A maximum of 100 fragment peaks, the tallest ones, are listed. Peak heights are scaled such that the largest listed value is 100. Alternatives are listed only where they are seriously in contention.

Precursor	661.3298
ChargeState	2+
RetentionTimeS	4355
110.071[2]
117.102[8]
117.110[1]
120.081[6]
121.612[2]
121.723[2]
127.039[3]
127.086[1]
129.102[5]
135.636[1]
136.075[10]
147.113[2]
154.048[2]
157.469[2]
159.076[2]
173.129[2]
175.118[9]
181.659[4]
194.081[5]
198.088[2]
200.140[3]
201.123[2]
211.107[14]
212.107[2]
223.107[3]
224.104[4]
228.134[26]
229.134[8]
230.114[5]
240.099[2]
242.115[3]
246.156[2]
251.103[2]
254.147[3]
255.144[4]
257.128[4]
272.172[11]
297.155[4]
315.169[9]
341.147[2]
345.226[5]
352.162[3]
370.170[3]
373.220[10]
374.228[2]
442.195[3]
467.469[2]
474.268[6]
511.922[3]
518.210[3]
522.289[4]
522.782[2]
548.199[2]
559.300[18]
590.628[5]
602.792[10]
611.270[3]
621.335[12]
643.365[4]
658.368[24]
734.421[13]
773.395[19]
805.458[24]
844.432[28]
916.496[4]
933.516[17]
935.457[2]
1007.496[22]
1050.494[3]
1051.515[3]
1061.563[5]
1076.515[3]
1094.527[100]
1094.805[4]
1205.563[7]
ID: VQSYADVWTPR 99%
Theoretical neutral mass: 1320.6463 Da
Error: -0.9 ppm
Intensity explained: 60%
Bond coverage: 9 of 10
Source protein: DNA polymerase III subunit alpha (dnaE1, P9WNT7)
Location: 293-303
Protein's organism: Mycobacterium tuberculosis
Precursor neutral mass: 1320.645 Da
Ions assigned: y1 at 175.118 | y2 at 272.172 | y3 at 373.220 | y4 at 559.300 | y5 at 658.368 | y6 at 773.395 | y7 at 844.432 | y8 at 1007.496 | y9 at 1094.527 | b2 at 228.134 | b3 at 315.169 | b9 at 1050.494 | y2-NH3 at 255.144 | y9-H2O at 1076.515 | y10-NH3 at 1205.563 | y10-H2O^2 at 602.792 | b2-NH3 at 211.107 | b3-H2O at 297.155 | a2 at 200.140 | internal-SY-CO at 223.107 | internal-SY at 251.103 | immonium Y at 136.075
Likely also present: GTTQQALFEVAR, 2+, precursor 660.85. Ions: b2 at 159.076 | y2 at 246.156 | y3 at 345.226 | y4 at 474.268 | y5 at 621.335 | y6 at 734.421 | y7 at 805.458 | y8 at 933.516

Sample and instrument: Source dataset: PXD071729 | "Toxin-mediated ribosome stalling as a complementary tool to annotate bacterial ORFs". The sample derives from Mycobacterium tuberculosis H37Rv. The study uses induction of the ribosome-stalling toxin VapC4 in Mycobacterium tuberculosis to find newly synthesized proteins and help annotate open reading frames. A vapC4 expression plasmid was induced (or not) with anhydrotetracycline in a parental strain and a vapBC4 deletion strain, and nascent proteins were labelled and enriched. The protease used was trypsin. MS/MS acquired on Orbitrap Eclipse.